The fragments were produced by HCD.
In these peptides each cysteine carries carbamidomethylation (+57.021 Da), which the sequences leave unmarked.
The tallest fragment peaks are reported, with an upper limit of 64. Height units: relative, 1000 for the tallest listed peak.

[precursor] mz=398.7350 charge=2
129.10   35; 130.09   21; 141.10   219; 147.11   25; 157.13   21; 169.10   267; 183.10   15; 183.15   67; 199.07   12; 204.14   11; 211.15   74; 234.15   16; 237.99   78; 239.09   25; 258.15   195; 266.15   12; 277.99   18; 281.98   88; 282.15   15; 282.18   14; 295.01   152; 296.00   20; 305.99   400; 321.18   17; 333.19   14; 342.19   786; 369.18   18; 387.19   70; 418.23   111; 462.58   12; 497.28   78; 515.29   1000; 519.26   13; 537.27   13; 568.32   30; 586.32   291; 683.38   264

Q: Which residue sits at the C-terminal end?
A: It is lysine (K).

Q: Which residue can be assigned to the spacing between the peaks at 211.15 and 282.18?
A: Gap of 71.03 observed, consistent with residue mass 71.04 for alanine (A).

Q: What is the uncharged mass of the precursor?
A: First m/z − 1.00728, then × 2: 795.455 Da.

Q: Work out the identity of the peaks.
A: [(129.10, "y_1-18"), (130.09, "y_1-17"), (141.10, "internal PA-28"), (147.11, "y_1"), (169.10, "internal PA"), (183.15, "a_2"), (211.15, "b_2"), (234.15, "y_2"), (258.15, "y_5(2+)"), (266.15, "internal PAP"), (282.15, "internal PPS"), (282.18, "b_3"), (321.18, "y_3"), (333.19, "y_7-18(2+)"), (342.19, "y_7(2+)"), (369.18, "internal PPSS"), (418.23, "y_4"), (497.28, "y_5-18"), (515.29, "y_5"), (537.27, "internal PAPPSS"), (568.32, "y_6-18"), (586.32, "y_6"), (683.38, "y_7")]

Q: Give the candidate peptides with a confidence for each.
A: IPAPPSSK
Certainty: near certain, 99%

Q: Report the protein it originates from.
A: Neutrophil cytosol factor 2 (NCF2, P19878), residues 317 to 324.

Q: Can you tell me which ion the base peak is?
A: m/z 515.29 represents y_5, namely the last 5 residues (PPSSK), charge 1+.